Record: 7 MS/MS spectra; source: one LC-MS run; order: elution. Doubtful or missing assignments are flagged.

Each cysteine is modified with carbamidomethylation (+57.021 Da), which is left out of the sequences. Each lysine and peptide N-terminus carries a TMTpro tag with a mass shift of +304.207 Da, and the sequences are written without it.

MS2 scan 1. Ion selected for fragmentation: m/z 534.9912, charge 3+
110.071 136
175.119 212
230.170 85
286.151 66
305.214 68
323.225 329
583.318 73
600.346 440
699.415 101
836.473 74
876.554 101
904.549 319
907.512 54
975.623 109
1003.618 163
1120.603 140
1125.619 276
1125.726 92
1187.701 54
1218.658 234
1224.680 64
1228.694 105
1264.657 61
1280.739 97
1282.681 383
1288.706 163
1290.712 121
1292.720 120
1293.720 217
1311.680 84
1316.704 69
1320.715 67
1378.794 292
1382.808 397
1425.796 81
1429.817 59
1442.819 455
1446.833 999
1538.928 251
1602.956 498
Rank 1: no reliable match

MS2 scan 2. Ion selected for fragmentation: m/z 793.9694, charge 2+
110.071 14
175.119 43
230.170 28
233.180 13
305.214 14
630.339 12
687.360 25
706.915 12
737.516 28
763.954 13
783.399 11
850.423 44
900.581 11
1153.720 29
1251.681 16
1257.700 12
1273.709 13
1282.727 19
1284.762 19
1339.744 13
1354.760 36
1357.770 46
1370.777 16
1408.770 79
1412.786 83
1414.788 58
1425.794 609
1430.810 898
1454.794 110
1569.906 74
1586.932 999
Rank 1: KYGPVMQR, probability 90%
Precursor error: -1.1 ppm | Cleavages seen: 6 of 7
Ions assigned:
ion	m/z
y1	175.119
y5	630.339
y6	687.360
y7	850.423
b1	737.516
b2	900.581
b5	1153.720
b6	1284.762
b7^2	706.915
precursor	1586.932
cleaved tag	305.214

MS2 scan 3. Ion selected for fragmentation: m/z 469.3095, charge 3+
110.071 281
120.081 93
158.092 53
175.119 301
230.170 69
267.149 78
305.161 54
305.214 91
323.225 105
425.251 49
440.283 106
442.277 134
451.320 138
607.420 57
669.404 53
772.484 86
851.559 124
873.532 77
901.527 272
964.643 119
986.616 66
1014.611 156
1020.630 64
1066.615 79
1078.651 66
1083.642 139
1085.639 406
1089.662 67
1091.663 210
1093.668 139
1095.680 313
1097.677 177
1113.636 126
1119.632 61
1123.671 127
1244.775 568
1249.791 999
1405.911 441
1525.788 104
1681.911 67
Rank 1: KNIPLGR, probability 70%; or none of these, probability 30%
Ions assigned:
ion	m/z
y1	175.119
y4	442.277
y6	669.404
b2	851.559
b3	964.643
y1-NH3	158.092
y4-NH3	425.251
precursor	1405.911
cleaved tag	305.214

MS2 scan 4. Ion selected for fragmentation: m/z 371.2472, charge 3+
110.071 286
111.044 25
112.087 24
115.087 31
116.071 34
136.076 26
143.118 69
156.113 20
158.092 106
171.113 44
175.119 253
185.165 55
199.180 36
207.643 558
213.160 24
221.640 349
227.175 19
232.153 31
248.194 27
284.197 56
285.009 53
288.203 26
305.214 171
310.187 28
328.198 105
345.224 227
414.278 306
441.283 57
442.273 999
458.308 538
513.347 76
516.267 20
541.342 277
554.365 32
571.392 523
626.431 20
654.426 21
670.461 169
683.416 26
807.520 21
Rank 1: HVLLGLR, probability 90%
Precursor error: -0.0 ppm | Cleavages seen: 6 of 6
Ions assigned:
ion	m/z
y1	175.119
y2	288.203
y3	345.224
y4	458.308
y5	571.392
y6	670.461
b1	442.273
b1^2	221.640
b2	541.342
b3	654.426
y1-NH3	158.092
y3-NH3	328.198
y4-NH3	441.283
y5-NH3	554.365
a1	414.278
a2	513.347
a3	626.431
internal-LG-CO	143.118
internal-LG	171.113
internal-VL-CO	185.165
internal-LL-CO	199.180
internal-VL	213.160
internal-LL	227.175
internal-LLG	284.197
Imm-H	110.071
Imm-R-NH3	112.087
cleaved tag	305.214

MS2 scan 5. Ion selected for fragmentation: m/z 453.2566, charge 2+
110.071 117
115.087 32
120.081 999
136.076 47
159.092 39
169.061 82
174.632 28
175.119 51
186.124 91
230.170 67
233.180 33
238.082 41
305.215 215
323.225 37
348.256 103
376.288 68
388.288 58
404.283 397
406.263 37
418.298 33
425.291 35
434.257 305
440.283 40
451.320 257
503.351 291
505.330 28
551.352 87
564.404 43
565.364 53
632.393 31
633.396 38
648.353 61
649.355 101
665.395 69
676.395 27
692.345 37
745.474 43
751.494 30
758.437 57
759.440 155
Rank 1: unknown

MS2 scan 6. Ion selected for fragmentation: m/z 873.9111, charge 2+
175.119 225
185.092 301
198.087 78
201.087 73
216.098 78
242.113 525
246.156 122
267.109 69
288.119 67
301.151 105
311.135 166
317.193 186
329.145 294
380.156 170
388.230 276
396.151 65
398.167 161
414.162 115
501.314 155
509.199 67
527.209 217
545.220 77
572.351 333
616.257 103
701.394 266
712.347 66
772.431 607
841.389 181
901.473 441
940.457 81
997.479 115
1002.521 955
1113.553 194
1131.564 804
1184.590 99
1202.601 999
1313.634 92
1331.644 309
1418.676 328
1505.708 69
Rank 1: no peptide assigned

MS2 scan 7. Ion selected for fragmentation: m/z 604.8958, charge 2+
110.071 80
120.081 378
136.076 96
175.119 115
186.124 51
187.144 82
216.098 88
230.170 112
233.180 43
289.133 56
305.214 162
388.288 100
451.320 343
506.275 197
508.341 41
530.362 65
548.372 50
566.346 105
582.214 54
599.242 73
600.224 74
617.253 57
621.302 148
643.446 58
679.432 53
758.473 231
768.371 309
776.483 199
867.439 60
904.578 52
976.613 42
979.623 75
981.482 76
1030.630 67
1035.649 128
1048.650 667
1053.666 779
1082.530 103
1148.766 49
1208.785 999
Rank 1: no peptide assigned

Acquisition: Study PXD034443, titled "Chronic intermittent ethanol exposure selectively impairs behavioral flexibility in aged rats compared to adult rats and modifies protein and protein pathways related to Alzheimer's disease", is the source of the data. The material is from Rattus norvegicus. Experimental condition: material: hippocampus; time: young adult (8 weeks old at start); tmt mix: ethanol gavage and water gavage rats; fraction: 18. For digestion, trypsin was used. Mass spectrometer used: Q Exactive HF.